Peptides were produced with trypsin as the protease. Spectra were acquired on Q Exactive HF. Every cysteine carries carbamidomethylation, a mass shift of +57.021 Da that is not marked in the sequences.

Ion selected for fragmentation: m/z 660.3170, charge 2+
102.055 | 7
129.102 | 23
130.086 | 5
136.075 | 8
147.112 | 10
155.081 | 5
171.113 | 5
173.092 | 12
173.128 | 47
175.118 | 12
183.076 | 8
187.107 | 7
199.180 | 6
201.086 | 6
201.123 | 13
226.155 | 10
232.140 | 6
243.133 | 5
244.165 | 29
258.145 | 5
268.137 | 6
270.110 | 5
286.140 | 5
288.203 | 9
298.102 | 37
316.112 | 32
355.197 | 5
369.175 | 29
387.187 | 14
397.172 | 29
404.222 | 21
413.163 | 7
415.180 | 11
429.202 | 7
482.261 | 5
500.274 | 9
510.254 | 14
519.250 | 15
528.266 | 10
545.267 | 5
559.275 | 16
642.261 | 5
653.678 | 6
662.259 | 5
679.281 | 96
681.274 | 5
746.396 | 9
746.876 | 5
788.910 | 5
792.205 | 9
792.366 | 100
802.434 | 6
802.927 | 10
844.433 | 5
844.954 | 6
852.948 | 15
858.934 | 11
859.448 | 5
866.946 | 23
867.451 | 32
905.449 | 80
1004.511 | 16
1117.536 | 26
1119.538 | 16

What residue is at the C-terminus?
Arginine (R).

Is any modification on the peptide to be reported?
No.

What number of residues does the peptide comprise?
12 amino acid residues.

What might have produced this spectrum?
1. EADVLICDTAGR (confidence 0.99)

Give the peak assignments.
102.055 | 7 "a1"
129.102 | 23 "none"
130.086 | 5 "none"
136.075 | 8 "none"
147.112 | 10 "none"
155.081 | 5 "none"
171.113 | 5 "none"
173.092 | 12 "a2"
173.128 | 47 "none"
175.118 | 12 "y1"
183.076 | 8 "b2-H2O"
187.107 | 7 "none"
199.180 | 6 "none"
201.086 | 6 "b2"
201.123 | 13 "none"
226.155 | 10 "none"
232.140 | 6 "y2"
243.133 | 5 "none"
244.165 | 29 "none"
258.145 | 5 "none"
268.137 | 6 "none"
270.110 | 5 "none"
286.140 | 5 "internal ADV"
288.203 | 9 "none"
298.102 | 37 "b3-H2O"
316.112 | 32 "b3"
355.197 | 5 "none"
369.175 | 29 "none"
387.187 | 14 "a4"
397.172 | 29 "b4-H2O"
404.222 | 21 "y4"
413.163 | 7 "none"
415.180 | 11 "b4"
429.202 | 7 "none"
482.261 | 5 "none"
500.274 | 9 "none"
510.254 | 14 "b5-H2O"
519.250 | 15 "y5"
528.266 | 10 "b5"
545.267 | 5 "none"
559.275 | 16 "none"
642.261 | 5 "none"
653.678 | 6 "none"
662.259 | 5 "y6-NH3"
679.281 | 96 "y6"
681.274 | 5 "none"
746.396 | 9 "none"
746.876 | 5 "none"
788.910 | 5 "none"
792.205 | 9 "none"
792.366 | 100 "y7"
802.434 | 6 "none"
802.927 | 10 "none"
844.433 | 5 "none"
844.954 | 6 "none"
852.948 | 15 "none"
858.934 | 11 "none"
859.448 | 5 "none"
866.946 | 23 "none"
867.451 | 32 "none"
905.449 | 80 "y8"
1004.511 | 16 "y9"
1117.536 | 26 "none"
1119.538 | 16 "y10"